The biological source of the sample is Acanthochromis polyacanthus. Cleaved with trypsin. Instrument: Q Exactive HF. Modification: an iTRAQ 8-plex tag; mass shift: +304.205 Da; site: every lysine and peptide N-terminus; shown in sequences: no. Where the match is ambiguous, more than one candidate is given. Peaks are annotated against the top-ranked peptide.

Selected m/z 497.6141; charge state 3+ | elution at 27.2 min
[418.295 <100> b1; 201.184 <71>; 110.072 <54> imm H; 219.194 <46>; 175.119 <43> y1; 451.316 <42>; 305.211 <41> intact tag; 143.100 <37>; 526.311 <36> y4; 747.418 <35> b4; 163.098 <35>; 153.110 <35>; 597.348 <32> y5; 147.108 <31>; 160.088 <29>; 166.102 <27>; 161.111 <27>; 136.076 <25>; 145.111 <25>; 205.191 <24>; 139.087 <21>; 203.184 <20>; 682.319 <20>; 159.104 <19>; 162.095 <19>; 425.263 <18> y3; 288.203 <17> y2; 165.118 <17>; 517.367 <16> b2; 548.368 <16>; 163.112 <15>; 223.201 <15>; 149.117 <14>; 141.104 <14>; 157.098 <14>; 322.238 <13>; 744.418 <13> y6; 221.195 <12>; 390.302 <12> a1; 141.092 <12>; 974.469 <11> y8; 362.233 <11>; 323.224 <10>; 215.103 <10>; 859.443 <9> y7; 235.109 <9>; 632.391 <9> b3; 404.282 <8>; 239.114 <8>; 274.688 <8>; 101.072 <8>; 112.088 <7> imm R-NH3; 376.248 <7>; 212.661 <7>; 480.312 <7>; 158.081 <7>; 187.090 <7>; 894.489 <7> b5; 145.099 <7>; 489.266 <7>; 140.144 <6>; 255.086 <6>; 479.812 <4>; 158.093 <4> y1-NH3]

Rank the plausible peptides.
  LVDDFATHLR | 0.99

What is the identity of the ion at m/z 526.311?
The signal at m/z 526.311 is annotated y4: the last 4 residues (THLR), charge 1+.